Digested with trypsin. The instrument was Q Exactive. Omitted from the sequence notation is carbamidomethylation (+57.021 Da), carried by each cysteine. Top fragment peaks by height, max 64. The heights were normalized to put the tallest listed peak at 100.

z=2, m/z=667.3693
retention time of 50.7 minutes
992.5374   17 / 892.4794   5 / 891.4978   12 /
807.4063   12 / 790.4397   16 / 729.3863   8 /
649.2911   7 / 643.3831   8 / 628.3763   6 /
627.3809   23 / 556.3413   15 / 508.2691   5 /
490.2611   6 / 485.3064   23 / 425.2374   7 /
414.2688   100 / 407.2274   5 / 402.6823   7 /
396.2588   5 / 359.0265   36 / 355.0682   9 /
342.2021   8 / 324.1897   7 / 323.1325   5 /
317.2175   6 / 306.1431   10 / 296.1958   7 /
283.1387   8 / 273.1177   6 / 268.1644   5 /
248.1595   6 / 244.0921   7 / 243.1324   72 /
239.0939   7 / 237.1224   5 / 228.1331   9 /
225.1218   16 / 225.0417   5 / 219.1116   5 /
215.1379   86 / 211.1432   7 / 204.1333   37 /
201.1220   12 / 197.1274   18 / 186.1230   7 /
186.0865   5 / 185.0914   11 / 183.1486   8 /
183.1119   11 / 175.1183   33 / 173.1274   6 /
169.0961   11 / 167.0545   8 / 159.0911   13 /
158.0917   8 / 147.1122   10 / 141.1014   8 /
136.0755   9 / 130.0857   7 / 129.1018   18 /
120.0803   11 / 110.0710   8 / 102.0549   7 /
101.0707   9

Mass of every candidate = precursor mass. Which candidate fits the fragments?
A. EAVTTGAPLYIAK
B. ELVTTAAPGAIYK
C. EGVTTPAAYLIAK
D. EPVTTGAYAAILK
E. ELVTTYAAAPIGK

E, i.e. ELVTTYAAAPIGK. For the b and y ions, the match counts are 1 for A, 6 for B, 1 for C, 1 for D and 12 for E.

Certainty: almost certain, 99%
What each peak is:
| m/z | ion |
|---|---|
| 147.1122 | y1 +K |
| 204.1333 | y2 +G |
| 317.2175 | y3 +I |
| 414.2688 | y4 +P |
| 485.3064 | y5 +A |
| 556.3413 | y6 +A |
| 627.3809 | y7 +A |
| 790.4397 | y8 +Y |
| 891.4978 | y9 +T |
| 992.5374 | y10 +T |
| 243.1324 | b2 +EL |
| 342.2021 | b3 +V |
| 129.1018 | y1-H2O |
| 130.0857 | y1-NH3 |
| 186.1230 | y2-H2O |
| 396.2588 | y4-H2O |
| 225.1218 | b2-H2O |
| 324.1897 | b3-H2O |
| 425.2374 | b4-H2O |
| 102.0549 | a1 |
| 215.1379 | a2 |
| 141.1014 | internal AP-CO |
| 169.0961 | internal AP |
| 173.1274 | internal VT-CO |
| 183.1119 | internal VT-H2O |
| 183.1486 | internal PI-CO |
| 201.1220 | internal VT |
| 211.1432 | internal PI |
| 268.1644 | internal PIG |
| 306.1431 | internal YAA |
| 136.0755 | immonium Y |